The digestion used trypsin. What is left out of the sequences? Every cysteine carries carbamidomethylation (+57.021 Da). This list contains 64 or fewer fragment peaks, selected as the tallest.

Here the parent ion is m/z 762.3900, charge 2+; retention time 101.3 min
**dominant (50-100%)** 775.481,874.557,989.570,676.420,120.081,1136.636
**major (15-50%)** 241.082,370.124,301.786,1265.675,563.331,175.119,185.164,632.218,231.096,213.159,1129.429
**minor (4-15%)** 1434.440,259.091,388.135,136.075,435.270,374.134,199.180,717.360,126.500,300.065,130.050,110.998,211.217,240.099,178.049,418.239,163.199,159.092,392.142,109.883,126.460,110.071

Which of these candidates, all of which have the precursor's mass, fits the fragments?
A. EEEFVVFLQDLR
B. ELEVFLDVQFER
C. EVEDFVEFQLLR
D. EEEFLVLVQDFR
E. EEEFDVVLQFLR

E
Matches (b and y ions) = 6 for A, 1 for B, 2 for C, 6 for D and 11 for E.

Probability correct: 99%
Marked peaks: 175.119 = y_1 +R, 435.270 = y_3 +FL, 563.331 = y_4 +Q, 676.420 = y_5 +L, 775.481 = y_6 +V, 874.557 = y_7 +V, 989.570 = y_8 +D, 1136.636 = y_9 +F, 1265.675 = y_10 +E, 259.091 = b_2 +EE, 388.135 = b_3 +E, 418.239 = y_3-NH3, 241.082 = b_2-H2O, 370.124 = b_3-H2O, 632.218 = b_5-H2O, 231.096 = a_2, 185.164 = int(VL-CO), 213.159 = int(VL), 374.134 = int(EFD-H2O), 392.142 = int(EFD), 120.081 = imm(F)